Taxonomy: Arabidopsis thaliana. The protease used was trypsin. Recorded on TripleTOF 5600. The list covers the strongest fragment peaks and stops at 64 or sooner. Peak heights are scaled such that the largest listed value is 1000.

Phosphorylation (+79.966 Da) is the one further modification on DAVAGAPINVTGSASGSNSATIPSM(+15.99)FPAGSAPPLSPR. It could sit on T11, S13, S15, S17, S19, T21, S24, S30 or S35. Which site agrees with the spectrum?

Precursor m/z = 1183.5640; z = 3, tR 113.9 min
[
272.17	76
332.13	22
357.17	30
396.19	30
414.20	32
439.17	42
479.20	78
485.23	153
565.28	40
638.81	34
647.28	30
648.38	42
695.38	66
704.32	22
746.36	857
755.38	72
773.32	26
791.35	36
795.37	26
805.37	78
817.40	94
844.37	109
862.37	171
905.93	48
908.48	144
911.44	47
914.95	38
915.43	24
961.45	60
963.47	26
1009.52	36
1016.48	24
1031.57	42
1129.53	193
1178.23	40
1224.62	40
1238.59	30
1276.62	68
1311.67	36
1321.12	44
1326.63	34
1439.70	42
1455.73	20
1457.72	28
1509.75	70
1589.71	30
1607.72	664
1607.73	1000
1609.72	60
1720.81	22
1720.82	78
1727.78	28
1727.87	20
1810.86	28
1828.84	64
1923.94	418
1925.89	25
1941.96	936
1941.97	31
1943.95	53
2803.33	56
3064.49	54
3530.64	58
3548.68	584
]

When tested against y6 at 746.36, y7 at 817.40 and b31 at 2803.33, the placement at S35 holds and the placement at S30 does not. The modification must be on S35, not on S24, to fit y6 at 746.36, y7 at 817.40 and y11 at 1129.53. Ion evidence (y6 at 746.36, y15 at 1607.73 and b22 at 1941.96) fits S35, not T21. Assigned site S35: DAVAGAPINVTGSASGSNSATIPSM(+15.99)FPAGSAPPLS(+79.97)PR.

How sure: near certain
Ion assignments: 272.17 (y2), 357.17 (b4), 396.19 (b5-H2O), 414.20 (b5), 439.17 (y3), 479.20 (internal PSM(+15.99)F), 485.23 (b6), 565.28 (y11^2+), 638.81 (y12^2+), 647.28 (internal PSM(+15.99)FPA), 648.38 (y6-H3PO4), 695.38 (b8), 746.36 (y6), 755.38 (y15-H3PO4^2+), 795.37 (y15-H2O^2+), 817.40 (y7), 908.48 (b10), 911.44 (y17^2+), 961.45 (y9), 1009.52 (b11), 1031.57 (y11-H3PO4), 1129.53 (y11), 1224.62 (b14), 1276.62 (y12), 1311.67 (b15), 1321.12 (y27^2+), 1455.73 (b17), 1509.75 (y15-H3PO4), 1589.71 (y15-H2O), 1607.73 (y15), 1720.82 (y16), 1810.86 (b21-H2O), 1828.84 (b21), 1923.94 (b22-H2O), 1941.96 (b22), 2803.33 (b31), 3064.49 (y31), 3548.68 (precursor)